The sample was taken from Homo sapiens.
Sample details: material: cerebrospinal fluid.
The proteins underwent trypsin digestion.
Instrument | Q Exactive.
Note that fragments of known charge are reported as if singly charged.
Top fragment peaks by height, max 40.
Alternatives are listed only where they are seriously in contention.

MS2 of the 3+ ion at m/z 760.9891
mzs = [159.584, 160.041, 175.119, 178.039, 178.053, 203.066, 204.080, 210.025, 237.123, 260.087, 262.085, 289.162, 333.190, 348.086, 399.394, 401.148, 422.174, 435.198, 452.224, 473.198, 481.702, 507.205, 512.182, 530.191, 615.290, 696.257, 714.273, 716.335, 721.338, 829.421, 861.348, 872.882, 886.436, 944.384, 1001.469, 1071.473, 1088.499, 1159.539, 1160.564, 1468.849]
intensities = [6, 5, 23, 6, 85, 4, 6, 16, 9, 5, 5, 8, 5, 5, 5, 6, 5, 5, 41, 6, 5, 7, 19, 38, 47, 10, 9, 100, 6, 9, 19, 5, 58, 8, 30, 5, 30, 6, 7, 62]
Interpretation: C(+39.99)EKEPSFTC(+57.02)ASDGLTYYNR
Estimated confidence: more likely than not, 70%
Next best: other [less likely, 30%]
Measured neutral mass: 2279.945 Da
Peak assignments:
- 716.335: y5
- 886.436: y7
- 615.290: y4
- 452.224: y3
- 530.191: b4
- 1001.469: y8
- 1088.499: y9
- 175.119: y1
- 861.348: b7
- 512.182: b4-H2O
- 696.257: b6-H2O
- 714.273: b6
- 829.421: y6
- 289.162: y2
- 944.384: b8-H2O
- 401.148: b3
- 1159.539: y10
- 481.702: b8^2+
- 435.198: y3-NH3
- 260.087: SDG internal
- 422.174: b7-H2O^2+
- 262.085: TC(+57.02) internal
- 1071.473: y9-NH3
- 203.066: SD internal